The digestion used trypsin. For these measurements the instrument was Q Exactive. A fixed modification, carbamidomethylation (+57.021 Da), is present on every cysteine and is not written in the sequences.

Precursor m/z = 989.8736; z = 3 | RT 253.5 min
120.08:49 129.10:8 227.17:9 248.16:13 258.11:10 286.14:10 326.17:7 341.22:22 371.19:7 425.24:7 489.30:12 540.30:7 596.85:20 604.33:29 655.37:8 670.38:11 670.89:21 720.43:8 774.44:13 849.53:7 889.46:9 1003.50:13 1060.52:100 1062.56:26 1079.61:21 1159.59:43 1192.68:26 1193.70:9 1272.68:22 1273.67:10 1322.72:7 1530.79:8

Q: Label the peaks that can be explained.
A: 120.08 -> immonium F | 129.10 -> y1-H2O | 227.17 -> b2 | 248.16 -> y2 | 258.11 -> int GEA | 286.14 -> int VGE | 341.22 -> b3 | 371.19 -> int GEAL | 425.24 -> int PDLV | 489.30 -> y4 | 604.33 -> y5 | 655.37 -> b6 | 774.44 -> y7 | 889.46 -> y8 | 1003.50 -> y9 | 1060.52 -> y10 | 1079.61 -> b10 | 1159.59 -> y11 | 1192.68 -> b11 | 1272.68 -> y12 | 1322.72 -> b12-NH3

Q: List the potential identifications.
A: LINLNSPDLVLFVGEALVGNDAVDQLTK
ID confidence: confident, 99%
Could also be: -

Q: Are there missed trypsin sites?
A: None present.

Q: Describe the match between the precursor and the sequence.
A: Calculation gives m/z 989.8728, hence an error of +0.8 ppm.